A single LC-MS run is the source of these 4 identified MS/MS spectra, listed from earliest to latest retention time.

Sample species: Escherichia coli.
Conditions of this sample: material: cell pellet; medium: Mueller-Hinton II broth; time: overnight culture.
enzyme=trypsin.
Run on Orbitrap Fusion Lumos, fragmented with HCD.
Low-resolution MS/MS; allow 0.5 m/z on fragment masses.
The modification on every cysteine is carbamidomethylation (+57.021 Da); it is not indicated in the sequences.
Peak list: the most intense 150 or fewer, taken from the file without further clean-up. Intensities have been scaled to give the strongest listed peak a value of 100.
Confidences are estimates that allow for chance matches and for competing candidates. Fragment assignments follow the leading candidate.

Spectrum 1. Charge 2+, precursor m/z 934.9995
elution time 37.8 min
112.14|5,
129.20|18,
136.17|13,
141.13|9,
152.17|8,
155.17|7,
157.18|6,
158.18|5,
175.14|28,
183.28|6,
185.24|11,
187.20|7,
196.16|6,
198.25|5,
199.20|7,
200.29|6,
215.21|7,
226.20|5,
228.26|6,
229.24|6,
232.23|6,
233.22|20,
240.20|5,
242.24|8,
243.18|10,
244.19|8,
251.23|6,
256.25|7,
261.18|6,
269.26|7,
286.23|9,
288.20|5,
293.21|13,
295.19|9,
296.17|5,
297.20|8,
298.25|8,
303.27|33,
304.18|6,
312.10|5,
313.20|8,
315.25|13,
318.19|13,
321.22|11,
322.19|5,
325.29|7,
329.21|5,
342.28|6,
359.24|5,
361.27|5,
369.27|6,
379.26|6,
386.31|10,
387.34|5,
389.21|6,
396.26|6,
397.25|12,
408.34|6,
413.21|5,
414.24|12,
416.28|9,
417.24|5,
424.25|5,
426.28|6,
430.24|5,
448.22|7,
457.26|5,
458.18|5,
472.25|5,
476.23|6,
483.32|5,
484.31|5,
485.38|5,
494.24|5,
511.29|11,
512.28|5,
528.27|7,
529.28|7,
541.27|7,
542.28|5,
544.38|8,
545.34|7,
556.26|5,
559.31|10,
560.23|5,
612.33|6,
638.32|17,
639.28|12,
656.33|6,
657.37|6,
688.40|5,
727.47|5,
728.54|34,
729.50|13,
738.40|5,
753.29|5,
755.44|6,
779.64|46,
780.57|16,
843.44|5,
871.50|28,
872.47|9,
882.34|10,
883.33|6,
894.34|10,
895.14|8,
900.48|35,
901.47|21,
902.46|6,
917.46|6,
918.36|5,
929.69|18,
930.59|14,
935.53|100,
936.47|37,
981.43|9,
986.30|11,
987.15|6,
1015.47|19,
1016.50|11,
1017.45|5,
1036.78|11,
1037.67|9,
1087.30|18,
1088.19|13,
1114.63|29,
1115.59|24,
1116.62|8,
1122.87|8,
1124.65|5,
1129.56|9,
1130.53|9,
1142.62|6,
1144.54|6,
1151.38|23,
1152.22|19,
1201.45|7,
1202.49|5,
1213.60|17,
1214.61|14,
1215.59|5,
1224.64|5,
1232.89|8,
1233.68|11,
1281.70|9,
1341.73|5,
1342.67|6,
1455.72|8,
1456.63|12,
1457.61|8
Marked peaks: y1 175.14, y2 232.23, y3 303.27, y4 416.28, y5 544.38, y6 657.37, y7 728.54, y8 843.44, y9 900.48, y10 1015.47, y11 1114.63, y12 1213.60, y13 1341.73, y14 1455.72, b3 315.25, b4 414.24, b5 528.27, b6 656.33, b7 755.44, y1-H2O 157.18, b2-NH3 183.28, b3-H2O 297.20, b4-H2O 396.26, b4-NH3 397.25, b5-NH3 511.29, b6-H2O 638.32, b7-NH3 738.40, a4 386.31, b5-NH3 M+1 512.28, y7 M+1 729.50, y9 M+1 901.47, y10 M+1 1016.50, y11 M+1 1115.59, y12 M+1 1214.61
Candidate: KADVNQVVDGDALQLAGR
ID confidence: firm, 99%
Modified residues: none; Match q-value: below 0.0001

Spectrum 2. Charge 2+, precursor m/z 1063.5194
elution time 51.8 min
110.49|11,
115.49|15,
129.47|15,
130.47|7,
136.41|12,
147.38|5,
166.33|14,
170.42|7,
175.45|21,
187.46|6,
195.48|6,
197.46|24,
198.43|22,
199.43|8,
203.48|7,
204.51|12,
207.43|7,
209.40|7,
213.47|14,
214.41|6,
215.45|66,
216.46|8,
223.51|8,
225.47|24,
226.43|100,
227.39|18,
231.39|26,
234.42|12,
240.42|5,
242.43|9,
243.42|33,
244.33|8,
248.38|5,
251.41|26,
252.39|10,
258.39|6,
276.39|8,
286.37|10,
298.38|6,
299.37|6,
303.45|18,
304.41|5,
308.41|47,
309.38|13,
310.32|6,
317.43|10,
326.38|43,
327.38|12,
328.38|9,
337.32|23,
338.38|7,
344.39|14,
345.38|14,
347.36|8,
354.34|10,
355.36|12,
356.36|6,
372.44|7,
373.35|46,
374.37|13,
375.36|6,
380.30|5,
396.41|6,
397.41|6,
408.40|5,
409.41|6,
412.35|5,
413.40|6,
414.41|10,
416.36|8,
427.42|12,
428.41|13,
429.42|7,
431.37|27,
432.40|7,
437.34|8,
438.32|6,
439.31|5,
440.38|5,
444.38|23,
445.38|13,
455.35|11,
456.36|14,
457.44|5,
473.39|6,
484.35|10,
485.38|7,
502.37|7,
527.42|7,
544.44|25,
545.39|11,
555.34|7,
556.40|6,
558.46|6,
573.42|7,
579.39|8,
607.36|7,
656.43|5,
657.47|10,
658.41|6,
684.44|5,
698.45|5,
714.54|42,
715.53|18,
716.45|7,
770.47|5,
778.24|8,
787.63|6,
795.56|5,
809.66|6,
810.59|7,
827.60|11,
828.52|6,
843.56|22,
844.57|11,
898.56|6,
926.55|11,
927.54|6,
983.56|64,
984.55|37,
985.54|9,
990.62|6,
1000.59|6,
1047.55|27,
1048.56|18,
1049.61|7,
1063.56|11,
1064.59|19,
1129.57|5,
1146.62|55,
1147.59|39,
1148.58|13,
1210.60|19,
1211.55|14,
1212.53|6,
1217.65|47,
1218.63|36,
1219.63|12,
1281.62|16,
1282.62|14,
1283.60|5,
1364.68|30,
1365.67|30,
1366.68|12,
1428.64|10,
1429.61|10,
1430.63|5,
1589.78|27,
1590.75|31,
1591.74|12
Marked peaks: y3 431.37, y4 544.44, y5 657.47, y6 714.54, y7 843.56, y8 990.62, y9 1047.55, y10 1210.60, y11 1281.62, b2 243.42, b3 344.39, b4 473.39, b6 698.45, y3-H2O 413.40, y4-NH3 527.42, b3-H2O 326.38, b4-H2O 455.35, b8-H2O 898.56, b7-H2O or y14 2+ 827.60, y3 M+1 432.40, y4 M+1 545.39, y6 M+1 715.53, y7 M+1 844.57, y9 M+1 1048.56, y10 M+1 1211.55, y11 M+1 1282.62
Candidate: EITEPQFAYGM[Oxidation]EGLLQQR
ID confidence: firm, 99%
Modified residues: oxidation on M11; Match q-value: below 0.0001

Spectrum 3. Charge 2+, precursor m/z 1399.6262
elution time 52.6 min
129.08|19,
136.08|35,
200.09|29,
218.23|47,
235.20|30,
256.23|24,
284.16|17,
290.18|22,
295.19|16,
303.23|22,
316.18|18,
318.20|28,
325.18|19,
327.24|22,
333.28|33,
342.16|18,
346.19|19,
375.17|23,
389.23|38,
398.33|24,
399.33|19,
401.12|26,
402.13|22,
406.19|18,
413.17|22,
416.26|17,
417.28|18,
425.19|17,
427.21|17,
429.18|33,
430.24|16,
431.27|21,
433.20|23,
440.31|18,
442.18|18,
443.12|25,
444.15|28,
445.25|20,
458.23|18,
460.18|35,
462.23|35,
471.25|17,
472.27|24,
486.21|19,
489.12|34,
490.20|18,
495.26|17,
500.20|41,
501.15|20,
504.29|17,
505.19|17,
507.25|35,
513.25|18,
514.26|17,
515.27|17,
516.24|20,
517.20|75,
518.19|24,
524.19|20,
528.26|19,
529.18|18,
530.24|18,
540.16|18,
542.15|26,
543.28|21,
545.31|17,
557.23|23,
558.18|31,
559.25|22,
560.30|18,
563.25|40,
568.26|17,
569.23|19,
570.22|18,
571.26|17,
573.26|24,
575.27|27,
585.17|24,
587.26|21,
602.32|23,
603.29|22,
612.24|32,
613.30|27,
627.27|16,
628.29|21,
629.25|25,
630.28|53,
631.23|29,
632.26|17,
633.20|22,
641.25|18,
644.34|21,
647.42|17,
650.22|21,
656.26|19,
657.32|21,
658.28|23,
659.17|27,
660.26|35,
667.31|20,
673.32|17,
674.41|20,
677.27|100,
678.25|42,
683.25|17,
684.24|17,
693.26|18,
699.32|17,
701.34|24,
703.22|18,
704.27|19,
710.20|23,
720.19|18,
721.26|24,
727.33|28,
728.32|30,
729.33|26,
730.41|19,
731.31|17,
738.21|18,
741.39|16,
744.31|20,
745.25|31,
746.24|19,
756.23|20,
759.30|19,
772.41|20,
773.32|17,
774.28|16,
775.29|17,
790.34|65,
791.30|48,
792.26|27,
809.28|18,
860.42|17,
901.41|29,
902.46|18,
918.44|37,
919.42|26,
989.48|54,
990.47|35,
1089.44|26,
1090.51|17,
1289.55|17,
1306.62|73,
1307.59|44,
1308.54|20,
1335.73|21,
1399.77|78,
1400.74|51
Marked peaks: y2 218.23, y3 333.28, y4 462.23, y5 563.25, y6 677.27, y7 790.34, y8 918.44, y9 989.48, y12 1306.62, b2 235.20, b5 507.25, b6 667.31, b7 738.21, b8 809.28, y1-H2O 129.08, y2-H2O 200.09, y3-NH3 316.18, y7-H2O 772.41, y8-NH3 901.41, y12-NH3 1289.55, b4-H2O 375.17, b5-H2O 489.12, b6-NH3 650.22, b7-H2O 720.19, b7-NH3 721.26, immonium Y 136.08, y6 M+1 678.25, y8-NH3 M+1 902.46, y8 M+1 919.42, y9 M+1 990.47, y12 M+1 1307.59
Candidate: SM[Oxidation]TGNCAALAALADEPGYAQINTEDAK
ID confidence: good, 90%
Modified residues: oxidation on M2; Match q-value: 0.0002

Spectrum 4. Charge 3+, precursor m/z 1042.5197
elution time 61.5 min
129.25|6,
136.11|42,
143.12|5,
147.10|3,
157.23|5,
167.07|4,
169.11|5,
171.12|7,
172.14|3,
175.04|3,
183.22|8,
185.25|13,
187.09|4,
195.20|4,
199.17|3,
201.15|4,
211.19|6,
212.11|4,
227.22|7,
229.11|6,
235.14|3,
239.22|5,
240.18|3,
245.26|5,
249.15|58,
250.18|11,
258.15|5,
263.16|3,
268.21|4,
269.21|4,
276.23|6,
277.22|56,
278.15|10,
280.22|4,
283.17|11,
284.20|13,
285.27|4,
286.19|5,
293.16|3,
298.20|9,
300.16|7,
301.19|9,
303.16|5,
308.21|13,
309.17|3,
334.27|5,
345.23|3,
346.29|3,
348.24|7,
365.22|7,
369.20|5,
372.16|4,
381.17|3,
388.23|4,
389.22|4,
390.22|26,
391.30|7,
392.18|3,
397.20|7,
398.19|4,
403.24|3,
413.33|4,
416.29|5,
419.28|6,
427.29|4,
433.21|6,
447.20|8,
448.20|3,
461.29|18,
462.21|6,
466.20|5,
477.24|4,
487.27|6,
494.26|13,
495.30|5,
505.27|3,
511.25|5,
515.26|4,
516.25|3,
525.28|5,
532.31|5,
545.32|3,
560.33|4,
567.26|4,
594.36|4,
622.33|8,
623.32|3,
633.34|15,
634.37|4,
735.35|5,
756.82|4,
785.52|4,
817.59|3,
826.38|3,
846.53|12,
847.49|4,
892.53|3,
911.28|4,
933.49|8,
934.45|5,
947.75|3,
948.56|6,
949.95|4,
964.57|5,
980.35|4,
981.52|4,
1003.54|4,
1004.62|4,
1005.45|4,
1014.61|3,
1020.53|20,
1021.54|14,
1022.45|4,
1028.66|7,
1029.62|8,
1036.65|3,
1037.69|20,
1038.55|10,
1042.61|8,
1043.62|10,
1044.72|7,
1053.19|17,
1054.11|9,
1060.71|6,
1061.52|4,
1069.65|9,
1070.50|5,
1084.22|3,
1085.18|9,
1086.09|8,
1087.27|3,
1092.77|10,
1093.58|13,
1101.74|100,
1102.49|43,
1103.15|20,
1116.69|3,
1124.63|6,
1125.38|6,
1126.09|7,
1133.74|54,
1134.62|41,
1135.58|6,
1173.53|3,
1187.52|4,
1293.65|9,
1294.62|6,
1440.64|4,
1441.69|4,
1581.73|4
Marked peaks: y1 147.10, y2 276.23, y3 389.22, y5 633.34, y7 846.53, y8 933.49, y9 1020.53, y11 1293.65, y19 2+ 1085.18, b2 277.22, b3 390.22, b4 461.29, b5 560.33, y2-H2O 258.15, y9-NH3 1003.54, a2 249.15, y20 2+ or y10 1133.74, immonium Y 136.11, b3 M+1 391.30, b4 M+1 462.21, y5 M+1 634.37, y7 M+1 847.49, y8 M+1 934.45, y9 M+1 1021.54, y11 M+1 1294.62
Candidate: YILAVEGNPPLGEQGM[Oxidation]FCISSGRPFIEK
ID confidence: firm, 99%
Modified residues: oxidation on M16; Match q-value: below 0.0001